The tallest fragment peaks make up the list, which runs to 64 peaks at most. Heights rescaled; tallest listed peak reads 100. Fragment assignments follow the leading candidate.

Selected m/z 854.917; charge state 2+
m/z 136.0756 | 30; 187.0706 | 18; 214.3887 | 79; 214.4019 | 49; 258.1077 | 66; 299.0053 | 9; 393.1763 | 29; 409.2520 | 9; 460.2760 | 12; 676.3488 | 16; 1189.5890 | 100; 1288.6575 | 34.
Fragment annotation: 136.0756 imm Y | 187.0706 b2 | 258.1077 b3 | 460.2760 y4 | 676.3488 y6 | 1189.5890 y11 | 1288.6575 y12
Shortlist:
  GEAYVDGELVSEAELK | probable
Modified residues: none; Elemental formula: C74H117N17O29; Monoisotopic mass: 1707.8203 Da; Matched intensity: 61%; Bond coverage: 6 of 15; Source protein: 3-hydroxyacyl-[acyl-carrier-protein] dehydratase FabZ (fabZ, B9L771); Position in protein: 125-140; Observed mass: 1707.819 Da

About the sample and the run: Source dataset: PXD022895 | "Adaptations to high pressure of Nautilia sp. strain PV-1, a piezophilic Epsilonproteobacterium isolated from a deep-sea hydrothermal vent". organism=Nautilia sp. PV-1. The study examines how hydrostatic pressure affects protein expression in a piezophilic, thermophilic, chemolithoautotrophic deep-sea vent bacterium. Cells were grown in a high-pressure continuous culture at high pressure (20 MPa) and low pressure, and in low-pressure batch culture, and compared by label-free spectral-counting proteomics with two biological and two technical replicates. Conditions of this sample: strain: PV-1; material: cells; genome: NZ_CP026530. Peptides were generated by digestion with trypsin. Analysis was carried out on Q Exactive HF.